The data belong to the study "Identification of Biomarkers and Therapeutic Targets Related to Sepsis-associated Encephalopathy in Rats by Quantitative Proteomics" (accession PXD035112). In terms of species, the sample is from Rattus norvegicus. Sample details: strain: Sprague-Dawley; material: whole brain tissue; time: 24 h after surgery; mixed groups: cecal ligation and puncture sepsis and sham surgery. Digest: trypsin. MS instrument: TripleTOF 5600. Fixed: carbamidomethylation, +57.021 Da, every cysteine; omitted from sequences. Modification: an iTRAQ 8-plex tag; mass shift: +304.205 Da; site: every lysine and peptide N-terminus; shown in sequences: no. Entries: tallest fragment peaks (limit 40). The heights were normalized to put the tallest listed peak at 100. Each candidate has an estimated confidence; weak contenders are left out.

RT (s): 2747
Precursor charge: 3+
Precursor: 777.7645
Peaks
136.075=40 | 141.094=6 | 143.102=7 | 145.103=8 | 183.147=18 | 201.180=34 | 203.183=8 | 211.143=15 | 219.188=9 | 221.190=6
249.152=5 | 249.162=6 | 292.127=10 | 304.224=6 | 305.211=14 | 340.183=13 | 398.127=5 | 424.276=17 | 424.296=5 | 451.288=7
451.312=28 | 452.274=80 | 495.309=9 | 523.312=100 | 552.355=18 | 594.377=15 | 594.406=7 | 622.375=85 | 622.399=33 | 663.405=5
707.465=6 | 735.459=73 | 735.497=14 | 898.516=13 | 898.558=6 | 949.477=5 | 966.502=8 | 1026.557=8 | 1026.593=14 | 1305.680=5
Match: FAVLYQPLEGNDQTK (near certain)
Modified residues: only the fixed ones; Monoisotopic mass: 2330.2732 Da; Precursor mass error: -0.6 ppm; Intensity explained: 74%; Bond coverage: 9 of 14; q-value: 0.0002; Source protein: Receptor-type tyrosine-protein phosphatase zeta (Ptprz1, Q62656); Location: 346-360; Order not shown by the fragments: P7-E9, G10-Q13
Peak annotations:
mz,ion
523.312,b(2)
622.375,b(3)
452.274,b(1)
735.459,b(4)
136.075,imm. Y
451.312,y(1)
183.147,int. PL-28
552.355,y(2)
424.276,a(1)
594.377,a(3)
211.143,int. PL
305.211,cleaved tag
340.183,int. PLE
898.516,b(5)
292.127,int. YQ
495.309,a(2)
966.502,y(6)
707.465,a(4)
949.477,y(6)-17
1305.680,y(9)